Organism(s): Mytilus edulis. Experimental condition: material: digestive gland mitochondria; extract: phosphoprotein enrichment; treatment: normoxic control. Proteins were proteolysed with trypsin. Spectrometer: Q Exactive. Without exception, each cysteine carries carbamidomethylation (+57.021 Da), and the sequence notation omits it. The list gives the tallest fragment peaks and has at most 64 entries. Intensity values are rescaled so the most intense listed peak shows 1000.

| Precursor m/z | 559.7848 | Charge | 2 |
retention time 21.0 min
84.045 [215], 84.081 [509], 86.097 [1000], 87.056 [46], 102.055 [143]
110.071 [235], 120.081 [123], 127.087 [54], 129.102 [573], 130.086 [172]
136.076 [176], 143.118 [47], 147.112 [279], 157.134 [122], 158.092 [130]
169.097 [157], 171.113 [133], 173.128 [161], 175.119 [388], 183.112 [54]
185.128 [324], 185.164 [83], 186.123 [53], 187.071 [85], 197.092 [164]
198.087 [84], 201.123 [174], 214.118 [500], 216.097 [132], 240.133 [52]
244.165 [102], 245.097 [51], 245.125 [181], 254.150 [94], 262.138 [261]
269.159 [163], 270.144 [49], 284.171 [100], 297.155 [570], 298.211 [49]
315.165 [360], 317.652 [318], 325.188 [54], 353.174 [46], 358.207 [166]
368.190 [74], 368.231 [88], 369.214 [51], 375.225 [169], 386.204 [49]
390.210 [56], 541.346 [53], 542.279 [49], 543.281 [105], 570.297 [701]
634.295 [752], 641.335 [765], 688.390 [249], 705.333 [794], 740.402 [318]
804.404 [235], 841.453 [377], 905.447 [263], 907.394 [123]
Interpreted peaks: 87.06 [immonium N] | 158.09 [y(1)-NH3+] | 175.12 [y(1)+] | 186.12 [a(2)+] | 197.09 [b(2)-NH3+] | 198.09 [internal AGS-H2O] | 214.12 [b(2)+] | 216.10 [internal AGS] | 245.13 [y(2)-NH3+] | 297.16 [b(3)-H2O+] | 315.17 [b(3)+] | 317.65 [y(6)++] | 353.17 [y(7)++] | 369.21 [internal TVAP] | 386.20 [internal NTVA] | 390.21 [y(4)+] | 570.30 [y(6)-CH4SO+] | 634.30 [y(6)+] | 641.34 [y(7)-CH4SO+] | 705.33 [y(7)+] | 740.40 [y(8)-CH4SO+] | 804.40 [y(8)+] | 841.45 [y(9)-CH4SO+] | 905.45 [y(9)+]
Best hit: VNTVAPM[Oxidation]AGSR
ID confidence: 0.99
Also possible: -
Precursor mass error: +0.0 ppm
Share of listed intensity explained: 52%
Bonds covered: 6 of 10
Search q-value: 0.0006
Measured neutral mass: 1117.555 Da
Residues the ladder does not order: V1-N2, P6-M7, A8-S10